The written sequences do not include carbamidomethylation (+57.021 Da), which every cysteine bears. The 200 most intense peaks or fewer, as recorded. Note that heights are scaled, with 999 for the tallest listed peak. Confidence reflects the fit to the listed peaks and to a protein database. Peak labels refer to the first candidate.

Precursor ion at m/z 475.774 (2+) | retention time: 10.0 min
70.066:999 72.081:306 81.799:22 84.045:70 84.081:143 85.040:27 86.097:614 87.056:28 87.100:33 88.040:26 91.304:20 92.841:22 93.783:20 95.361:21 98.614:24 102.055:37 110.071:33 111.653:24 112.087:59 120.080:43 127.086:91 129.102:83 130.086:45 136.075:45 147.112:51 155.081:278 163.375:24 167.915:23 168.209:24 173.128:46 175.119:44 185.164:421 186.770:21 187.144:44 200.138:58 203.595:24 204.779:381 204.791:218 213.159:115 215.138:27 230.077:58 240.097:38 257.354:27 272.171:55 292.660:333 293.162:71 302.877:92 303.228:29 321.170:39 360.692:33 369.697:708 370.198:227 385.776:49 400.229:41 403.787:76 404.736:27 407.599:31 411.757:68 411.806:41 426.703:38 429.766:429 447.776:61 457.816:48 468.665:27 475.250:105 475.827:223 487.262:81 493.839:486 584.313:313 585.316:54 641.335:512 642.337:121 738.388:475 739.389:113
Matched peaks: y1 175.119; y2 272.171; y3 400.229; y4 487.262; y5 584.313; y5^2+ 292.660; y6 641.335; y6^2+ 321.170; y7 738.388; y7^2+ 369.697; b2 213.159; y7-H2O^2+ 360.692; a2 185.164; int(PG-CO) 127.086; int(PG) 155.081; immonium P 70.066; immonium V 72.081; immonium Q-NH3 84.045; immonium L/I 86.097; immonium R-NH3 112.087; immonium L/I isotope 87.100; y5^2+ isotope 293.162; y7^2+ isotope 370.198; y5 isotope 585.316; y6 isotope 642.337; y7 isotope 739.389
Proposed sequence: VLPGPSQPR
Est. probability: 99%
Close rivals: n/a
Modifications: none | Calculated mass: 949.5345 Da | Cleavages seen: 7 of 8 | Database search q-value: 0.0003 | From protein: LIM domain-binding protein 3 (Ldb3, Q9JKS4)

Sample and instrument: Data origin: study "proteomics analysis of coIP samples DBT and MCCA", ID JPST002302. Sample: Mus musculus. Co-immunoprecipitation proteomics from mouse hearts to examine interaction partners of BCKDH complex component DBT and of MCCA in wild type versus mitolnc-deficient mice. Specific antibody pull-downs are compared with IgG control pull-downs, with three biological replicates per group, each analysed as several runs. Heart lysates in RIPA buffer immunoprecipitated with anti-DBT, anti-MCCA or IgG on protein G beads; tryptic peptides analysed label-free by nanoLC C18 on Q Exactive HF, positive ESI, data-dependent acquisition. Sample conditions: genotype: wild type; treatment: IgG control pull-down. The protease used was trypsin. Frag. method: HCD.